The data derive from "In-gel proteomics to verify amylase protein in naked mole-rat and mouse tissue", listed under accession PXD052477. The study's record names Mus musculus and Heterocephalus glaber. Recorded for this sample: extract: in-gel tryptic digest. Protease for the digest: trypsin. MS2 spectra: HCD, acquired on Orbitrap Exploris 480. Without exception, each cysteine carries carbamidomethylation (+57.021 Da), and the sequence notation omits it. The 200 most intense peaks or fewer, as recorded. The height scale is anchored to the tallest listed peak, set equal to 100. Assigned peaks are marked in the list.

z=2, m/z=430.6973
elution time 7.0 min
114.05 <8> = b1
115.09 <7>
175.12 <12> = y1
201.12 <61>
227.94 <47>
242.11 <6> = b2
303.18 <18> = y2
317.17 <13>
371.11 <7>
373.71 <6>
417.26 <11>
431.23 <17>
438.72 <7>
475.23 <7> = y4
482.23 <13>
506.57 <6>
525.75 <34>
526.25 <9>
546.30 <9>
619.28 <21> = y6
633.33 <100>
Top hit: [Acetyl]-AQGSGDQR, very high, 99%
Modified residues: acetylation on the N-terminus
Calculated monoisotopic mass: 859.3784 Da
Error: +1.9 ppm
Matched intensity: 17%
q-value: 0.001
Neutral mass: 859.380 Da
Order not shown by the fragments: G3-S4, G5-D6